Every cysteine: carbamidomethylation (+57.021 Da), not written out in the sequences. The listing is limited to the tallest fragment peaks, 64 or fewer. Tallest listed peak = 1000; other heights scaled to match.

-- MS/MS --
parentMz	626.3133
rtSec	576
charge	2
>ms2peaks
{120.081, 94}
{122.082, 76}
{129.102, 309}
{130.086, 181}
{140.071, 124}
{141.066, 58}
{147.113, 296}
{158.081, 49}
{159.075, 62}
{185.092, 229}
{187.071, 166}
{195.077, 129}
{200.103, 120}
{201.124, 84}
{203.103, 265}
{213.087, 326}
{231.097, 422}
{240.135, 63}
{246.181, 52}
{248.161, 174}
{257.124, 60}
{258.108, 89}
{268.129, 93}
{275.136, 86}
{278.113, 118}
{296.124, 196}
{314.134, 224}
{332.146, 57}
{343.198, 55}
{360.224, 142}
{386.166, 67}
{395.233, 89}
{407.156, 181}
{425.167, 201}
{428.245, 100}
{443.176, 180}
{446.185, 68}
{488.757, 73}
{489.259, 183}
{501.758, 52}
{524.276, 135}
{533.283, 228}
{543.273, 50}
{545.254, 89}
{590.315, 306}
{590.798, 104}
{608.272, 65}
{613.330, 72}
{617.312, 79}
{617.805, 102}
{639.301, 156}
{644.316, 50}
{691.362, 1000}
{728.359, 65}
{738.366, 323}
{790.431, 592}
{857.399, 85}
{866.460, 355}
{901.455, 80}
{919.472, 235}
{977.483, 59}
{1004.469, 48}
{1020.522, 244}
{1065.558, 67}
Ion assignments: 147.113: y1+ +K; 248.161: y2+ +T; 395.233: y3+ +F; 524.276: y4+ +E; 639.301: y5+ +D; 738.366: y6+ +V; 866.460: y7+ +K; 1065.558: y9+ +AQ; 533.283: y9++; 590.798: y10++ +D; 187.071: b2+ +AD; 258.108: b3+ +A; 386.166: b4+ +Q; 613.330: b6+ +KV; 728.359: b7+ +D; 857.399: b8+ +E; 1004.469: b9+ +F; 129.102: y1-H2O+; 130.086: y1-NH3+; 977.483: y8-NH3+; 488.757: y8-H2O++; 159.075: a2+; 617.312: prec-H2O++; 617.805: prec-NH3++; 343.198: int(KVD); 120.081: immonium F
Proposed sequence: ADAQKVDEFTK (confidence 99%)
Mods: none
Formula: C54H86N14O20
Monoisotopic mass: 1250.6143 Da
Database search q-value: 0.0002
Measured neutral mass: 1250.612 Da
Stretches of unproven order: none

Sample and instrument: The enzyme used for digestion was trypsin. Fragmentation technique: HCD.